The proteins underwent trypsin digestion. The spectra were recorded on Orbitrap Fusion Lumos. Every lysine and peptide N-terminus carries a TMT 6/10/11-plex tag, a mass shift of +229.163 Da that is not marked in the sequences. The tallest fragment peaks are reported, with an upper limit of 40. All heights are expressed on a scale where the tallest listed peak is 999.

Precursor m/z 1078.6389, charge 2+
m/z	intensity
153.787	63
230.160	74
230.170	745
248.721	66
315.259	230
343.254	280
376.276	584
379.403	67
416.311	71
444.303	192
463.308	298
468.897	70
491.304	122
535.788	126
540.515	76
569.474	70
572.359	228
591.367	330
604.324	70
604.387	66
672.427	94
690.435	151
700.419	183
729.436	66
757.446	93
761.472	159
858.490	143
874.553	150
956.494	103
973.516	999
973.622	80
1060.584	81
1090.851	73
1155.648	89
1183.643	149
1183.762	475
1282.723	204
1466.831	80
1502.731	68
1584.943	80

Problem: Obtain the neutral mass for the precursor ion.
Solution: From (m/z − 1.00728) × 2 we get 2155.263 Da.

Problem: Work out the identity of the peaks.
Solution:
230.170: intact tag
315.259: a1
343.254: b1
376.276: y1
416.311: a2
444.303: b2
463.308: y2
572.359: b3
591.367: y3
672.427: y4-H2O
690.435: y4
700.419: b4
757.446: b5
761.472: y5
858.490: b6
874.553: y6
956.494: b7-NH3
973.516: b7
973.622: y7
1183.643: b9
1183.762: y9
1282.723: b10
1466.831: b12

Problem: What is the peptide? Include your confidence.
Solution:
* ITQQGTDPLVLAVQSK, very high

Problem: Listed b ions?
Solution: b1, b2, b3, b4, b5, b6, b7, b9, b10 and b12.

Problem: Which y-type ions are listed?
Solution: y1, y2, y3, y4, y5, y6, y7 and y9.

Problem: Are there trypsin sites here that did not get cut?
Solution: Zero.